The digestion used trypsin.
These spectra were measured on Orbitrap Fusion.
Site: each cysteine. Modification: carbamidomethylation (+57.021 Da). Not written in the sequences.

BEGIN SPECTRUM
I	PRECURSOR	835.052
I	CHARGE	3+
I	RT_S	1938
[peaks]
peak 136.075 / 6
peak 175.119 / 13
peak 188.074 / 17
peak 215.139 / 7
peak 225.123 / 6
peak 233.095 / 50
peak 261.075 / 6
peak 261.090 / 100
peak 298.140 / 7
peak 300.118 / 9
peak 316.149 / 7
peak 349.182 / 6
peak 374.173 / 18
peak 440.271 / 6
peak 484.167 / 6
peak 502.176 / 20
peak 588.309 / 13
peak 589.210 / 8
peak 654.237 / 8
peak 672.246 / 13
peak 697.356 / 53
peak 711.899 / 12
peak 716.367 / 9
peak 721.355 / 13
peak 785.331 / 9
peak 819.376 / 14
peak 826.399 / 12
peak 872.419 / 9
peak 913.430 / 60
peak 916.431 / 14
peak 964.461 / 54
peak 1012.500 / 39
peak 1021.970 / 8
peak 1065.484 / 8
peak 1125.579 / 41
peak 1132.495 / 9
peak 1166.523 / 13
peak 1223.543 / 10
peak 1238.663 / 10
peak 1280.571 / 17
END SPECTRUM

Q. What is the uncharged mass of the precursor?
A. A neutral mass of 2502.134 Da follows from (m/z − 1.00728) × 3.

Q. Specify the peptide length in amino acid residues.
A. 22 residues long.

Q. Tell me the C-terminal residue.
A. Arginine (R)

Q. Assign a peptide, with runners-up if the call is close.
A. MELSDPSDSDSTILVSEPCHKR
Reliability: 0.99

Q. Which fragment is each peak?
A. y1 175.119 | internal TI 215.139 | a2 233.095 | b2 261.090 | internal LSD-H2O 298.140 | internal SDP 300.118 | internal LSD 316.149 | y5^2 349.182 | b3 374.173 | y3 440.271 | internal PSDSD 502.176 | internal PSDSDS 589.210 | y5 697.356 | y6 826.399 | y15^2 872.419 | y7 913.430 | y17^2 964.461 | y8 1012.500 | y18^2 1021.970 | y19^2 1065.484 | y9 1125.579 | y10 1238.663

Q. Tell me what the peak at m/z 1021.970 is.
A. m/z 1021.970 is y18^2: the last 18 residues (DPSDSDSTILVSEPCHKR), charge 2+.

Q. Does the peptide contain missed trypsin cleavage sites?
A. The number of missed sites is 1: after K21.

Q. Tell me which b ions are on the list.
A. b2 and b3.

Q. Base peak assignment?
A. What appears at m/z 261.090 is b2, namely the first 2 residues (ME), charge 1+.